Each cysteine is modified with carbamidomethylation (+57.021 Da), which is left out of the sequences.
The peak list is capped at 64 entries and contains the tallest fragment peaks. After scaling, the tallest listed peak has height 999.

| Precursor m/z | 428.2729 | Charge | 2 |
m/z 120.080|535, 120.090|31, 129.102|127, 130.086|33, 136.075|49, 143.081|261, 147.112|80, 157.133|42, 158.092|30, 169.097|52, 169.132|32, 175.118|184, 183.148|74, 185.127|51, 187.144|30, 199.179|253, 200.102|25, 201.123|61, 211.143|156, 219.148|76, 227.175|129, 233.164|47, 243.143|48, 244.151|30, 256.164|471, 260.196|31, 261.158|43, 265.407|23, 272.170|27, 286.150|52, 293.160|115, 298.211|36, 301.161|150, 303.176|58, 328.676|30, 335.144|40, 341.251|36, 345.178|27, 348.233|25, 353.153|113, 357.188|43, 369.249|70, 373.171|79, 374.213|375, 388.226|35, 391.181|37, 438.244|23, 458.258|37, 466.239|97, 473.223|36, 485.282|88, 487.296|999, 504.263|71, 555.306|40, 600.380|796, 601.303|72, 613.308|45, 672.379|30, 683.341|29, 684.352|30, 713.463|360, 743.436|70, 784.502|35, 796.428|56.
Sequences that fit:
1) AALLLAQR | confident, 99%
Chemical formula: C38H70N12O10; Calculated monoisotopic mass: 854.5338 Da; Intensity explained: 60%; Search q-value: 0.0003; From protein: PH domain-containing protein (tbc-2, Q23419); Position in protein: 305-312; Organism: Caenorhabditis elegans
Marked peaks:
m/z 120.080|535 ?, 120.090|31 ?, 129.102|127 ?, 130.086|33 ?, 136.075|49 ?, 143.081|261 b2, 147.112|80 ?, 157.133|42 internal AL-CO, 158.092|30 y1-NH3, 169.097|52 ?, 169.132|32 ?, 175.118|184 y1, 183.148|74 ?, 185.127|51 internal AL, 187.144|30 ?, 199.179|253 internal LL-CO, 200.102|25 internal AQ, 201.123|61 ?, 211.143|156 ?, 219.148|76 ?, 227.175|129 internal LL, 233.164|47 ?, 243.143|48 ?, 244.151|30 y4^2+, 256.164|471 b3, 260.196|31 ?, 261.158|43 ?, 265.407|23 ?, 272.170|27 ?, 286.150|52 y2-NH3, 293.160|115 ?, 298.211|36 internal ALL, 301.161|150 ?, 303.176|58 y2, 328.676|30 ?, 335.144|40 ?, 341.251|36 a4, 345.178|27 ?, 348.233|25 ?, 353.153|113 ?, 357.188|43 y3-NH3, 369.249|70 b4, 373.171|79 ?, 374.213|375 y3, 388.226|35 ?, 391.181|37 ?, 438.244|23 ?, 458.258|37 ?, 466.239|97 ?, 473.223|36 ?, 485.282|88 ?, 487.296|999 y4, 504.263|71 ?, 555.306|40 ?, 600.380|796 y5, 601.303|72 ?, 613.308|45 ?, 672.379|30 ?, 683.341|29 ?, 684.352|30 ?, 713.463|360 y6, 743.436|70 ?, 784.502|35 y7, 796.428|56 ?.

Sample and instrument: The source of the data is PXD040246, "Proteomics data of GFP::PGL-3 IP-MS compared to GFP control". Origin (species): Caenorhabditis elegans. The protein sample was treated with trypsin for digestion. Mass spectrometer: Orbitrap Exploris 480. Fragmentation method: HCD.